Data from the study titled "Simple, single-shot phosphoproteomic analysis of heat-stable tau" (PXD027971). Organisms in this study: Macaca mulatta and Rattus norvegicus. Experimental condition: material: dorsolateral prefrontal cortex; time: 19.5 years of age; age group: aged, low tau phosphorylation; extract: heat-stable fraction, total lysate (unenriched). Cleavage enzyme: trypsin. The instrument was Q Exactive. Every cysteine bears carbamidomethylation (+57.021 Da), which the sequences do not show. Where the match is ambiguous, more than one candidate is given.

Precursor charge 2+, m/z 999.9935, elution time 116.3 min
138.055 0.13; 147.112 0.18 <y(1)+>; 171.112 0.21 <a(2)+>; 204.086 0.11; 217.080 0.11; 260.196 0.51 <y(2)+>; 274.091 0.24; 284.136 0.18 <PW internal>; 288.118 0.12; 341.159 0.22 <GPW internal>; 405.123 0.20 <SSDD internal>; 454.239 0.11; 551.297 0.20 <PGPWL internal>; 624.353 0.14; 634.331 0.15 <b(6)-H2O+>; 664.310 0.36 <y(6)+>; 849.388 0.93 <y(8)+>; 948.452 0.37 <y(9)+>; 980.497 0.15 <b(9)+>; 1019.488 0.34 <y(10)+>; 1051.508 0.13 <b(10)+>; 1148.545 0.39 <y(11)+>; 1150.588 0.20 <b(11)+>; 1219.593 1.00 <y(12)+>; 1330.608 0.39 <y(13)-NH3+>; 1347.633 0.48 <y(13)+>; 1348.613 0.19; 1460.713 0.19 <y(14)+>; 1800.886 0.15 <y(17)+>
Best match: TPGPWLQAEAVGQSSDDIK (high, 99%)
PTMs: none | Monoisotopic mass: 1997.9694 Da | Error: +1.5 ppm | Explained intensity: 86% | Backbone bonds with an ion: 11 of 18 | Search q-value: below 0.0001 | Protein: WAS/WASL interacting protein family member 3 (WIPF3, A0A1D5RB54) | Position in protein: 453-471 | Taxon: Macaca mulatta | Observed mass: 1997.972 Da | Order taken from the database: T1-P2, G3-W5, G12-Q13, S14-D17